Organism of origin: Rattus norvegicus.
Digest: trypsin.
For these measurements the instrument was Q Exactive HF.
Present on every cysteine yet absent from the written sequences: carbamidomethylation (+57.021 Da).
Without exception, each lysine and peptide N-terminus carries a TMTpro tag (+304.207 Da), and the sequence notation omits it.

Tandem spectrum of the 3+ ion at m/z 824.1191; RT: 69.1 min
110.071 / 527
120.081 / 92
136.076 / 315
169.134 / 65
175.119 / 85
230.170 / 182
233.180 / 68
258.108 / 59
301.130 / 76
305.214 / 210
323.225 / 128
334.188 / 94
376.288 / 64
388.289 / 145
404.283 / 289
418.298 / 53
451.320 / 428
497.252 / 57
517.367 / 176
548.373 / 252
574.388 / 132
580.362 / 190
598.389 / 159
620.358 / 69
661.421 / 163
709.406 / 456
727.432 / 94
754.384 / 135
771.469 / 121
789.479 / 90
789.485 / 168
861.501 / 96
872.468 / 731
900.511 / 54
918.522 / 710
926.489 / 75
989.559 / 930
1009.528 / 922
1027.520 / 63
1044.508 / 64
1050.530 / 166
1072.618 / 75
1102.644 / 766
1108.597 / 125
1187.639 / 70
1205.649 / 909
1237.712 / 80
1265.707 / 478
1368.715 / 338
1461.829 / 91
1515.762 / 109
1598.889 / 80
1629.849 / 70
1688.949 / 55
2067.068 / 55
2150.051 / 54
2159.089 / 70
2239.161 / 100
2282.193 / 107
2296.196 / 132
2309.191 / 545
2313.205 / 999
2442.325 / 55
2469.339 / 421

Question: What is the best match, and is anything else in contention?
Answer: VLGSQEALYPVHYEEK
Confidence in the match: 99%

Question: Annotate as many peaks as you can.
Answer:
110.071 imm H
136.076 imm Y
258.108 int. QE
301.130 int. HY
305.214 tag ion
334.188 int. PVH
376.288 a1
404.283 b1
451.320 y1
497.252 int. YPVH
517.367 b2
574.388 b3
580.362 y2
661.421 b4
709.406 y3
771.469 b5-H2O
789.479 b5
872.468 y4
900.511 b6-H2O
918.522 b6
989.559 b7
1009.528 y5
1102.644 b8
1108.597 y6
1187.639 y7-H2O
1205.649 y7
1237.712 a9
1265.707 b9
1368.715 y8
1461.829 b11
1598.889 b12
2067.068 y15

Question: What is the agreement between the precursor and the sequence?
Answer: Compared with the calculated m/z (824.1206), the error amounts to -1.9 ppm.